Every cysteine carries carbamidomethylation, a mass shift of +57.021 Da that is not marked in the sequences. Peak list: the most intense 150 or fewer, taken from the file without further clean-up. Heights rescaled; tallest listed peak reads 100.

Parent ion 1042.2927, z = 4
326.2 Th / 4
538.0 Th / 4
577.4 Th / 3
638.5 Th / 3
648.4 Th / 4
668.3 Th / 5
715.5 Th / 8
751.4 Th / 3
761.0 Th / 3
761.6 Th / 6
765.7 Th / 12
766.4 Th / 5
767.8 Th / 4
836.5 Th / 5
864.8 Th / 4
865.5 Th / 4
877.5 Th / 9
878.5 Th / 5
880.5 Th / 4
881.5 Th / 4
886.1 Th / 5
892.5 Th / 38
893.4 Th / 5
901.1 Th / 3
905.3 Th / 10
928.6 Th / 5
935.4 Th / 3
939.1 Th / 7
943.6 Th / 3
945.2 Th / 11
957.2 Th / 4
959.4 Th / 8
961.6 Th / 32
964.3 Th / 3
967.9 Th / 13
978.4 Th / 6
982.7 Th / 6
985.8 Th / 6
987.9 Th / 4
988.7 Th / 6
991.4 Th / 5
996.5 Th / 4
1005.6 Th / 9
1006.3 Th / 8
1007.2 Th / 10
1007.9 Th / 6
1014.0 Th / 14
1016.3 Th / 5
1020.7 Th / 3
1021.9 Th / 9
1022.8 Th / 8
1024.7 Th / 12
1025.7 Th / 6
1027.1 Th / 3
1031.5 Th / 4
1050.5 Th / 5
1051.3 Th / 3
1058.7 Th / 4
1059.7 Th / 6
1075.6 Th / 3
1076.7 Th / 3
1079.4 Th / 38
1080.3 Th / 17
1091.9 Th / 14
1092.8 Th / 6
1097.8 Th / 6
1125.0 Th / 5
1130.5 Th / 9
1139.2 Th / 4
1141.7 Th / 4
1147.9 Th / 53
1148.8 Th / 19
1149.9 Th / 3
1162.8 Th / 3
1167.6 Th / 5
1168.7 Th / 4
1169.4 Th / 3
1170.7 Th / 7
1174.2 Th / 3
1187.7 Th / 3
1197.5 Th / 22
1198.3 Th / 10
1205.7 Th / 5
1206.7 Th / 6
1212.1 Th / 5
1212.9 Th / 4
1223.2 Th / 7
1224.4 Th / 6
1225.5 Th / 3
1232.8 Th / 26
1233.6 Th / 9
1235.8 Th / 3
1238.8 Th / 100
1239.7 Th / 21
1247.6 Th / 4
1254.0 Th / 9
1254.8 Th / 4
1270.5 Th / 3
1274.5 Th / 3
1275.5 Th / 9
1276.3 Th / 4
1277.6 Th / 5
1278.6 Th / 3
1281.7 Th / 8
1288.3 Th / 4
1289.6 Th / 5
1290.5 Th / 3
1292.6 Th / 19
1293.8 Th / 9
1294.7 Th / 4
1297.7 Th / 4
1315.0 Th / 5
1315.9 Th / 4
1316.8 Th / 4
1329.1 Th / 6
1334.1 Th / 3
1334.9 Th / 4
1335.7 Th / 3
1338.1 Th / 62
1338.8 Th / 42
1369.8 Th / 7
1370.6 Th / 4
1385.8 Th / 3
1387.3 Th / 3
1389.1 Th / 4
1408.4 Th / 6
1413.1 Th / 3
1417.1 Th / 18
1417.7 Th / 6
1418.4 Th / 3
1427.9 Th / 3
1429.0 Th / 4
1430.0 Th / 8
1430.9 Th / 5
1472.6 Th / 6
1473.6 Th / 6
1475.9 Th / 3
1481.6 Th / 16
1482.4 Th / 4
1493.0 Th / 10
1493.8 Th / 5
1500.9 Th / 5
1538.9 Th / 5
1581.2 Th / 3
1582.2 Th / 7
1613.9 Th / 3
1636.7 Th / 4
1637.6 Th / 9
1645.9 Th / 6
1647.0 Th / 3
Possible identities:
1. [Delta:H(2)C(2)]-DAIKPNLVQSIEGTPALVHGGPFANIAHGCNSILATETAR	tentative
Peak annotations: {"577.4": "y5", "961.6": "y9", "1292.6": "y12", "1430.0": "y13", "1500.9": "y14", "1613.9": "y15", "1021.9": "y19(2+)", "1079.4": "y21(2+)", "1147.9": "y22(2+)", "765.7": "y22(3+)", "1254.0": "y24(2+)", "1338.1": "y26(2+)", "892.5": "y26(3+)", "1417.1": "y28(2+)", "945.2": "y28(3+)", "1481.6": "y29(2+)", "326.2": "b3", "877.5": "b8", "1005.6": "b9", "1205.7": "b11", "1334.9": "b12", "1493.0": "b14", "1197.5": "y23(2+) or b35(3+)", "878.5": "b8+i", "1293.8": "y12+i", "1335.7": "b12+i", "1430.9": "y13+i", "1493.8": "b14+i"}

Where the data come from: The sample under study is from Staphylococcus aureus subsp. aureus str. Newman. Conditions of this sample: strain: Newman; material: cells; medium: chemically defined medium without methionine; treatment: methionine addition after methionine deprivation; dose: 10 mM methionine; time: 240 min after methionine addition; method: Orbitrap Elite, label-free. Proteins were subjected to digestion with trypsin. Tandem mass spectra were obtained by CID. Fragment m/z values are accurate only to about 0.5.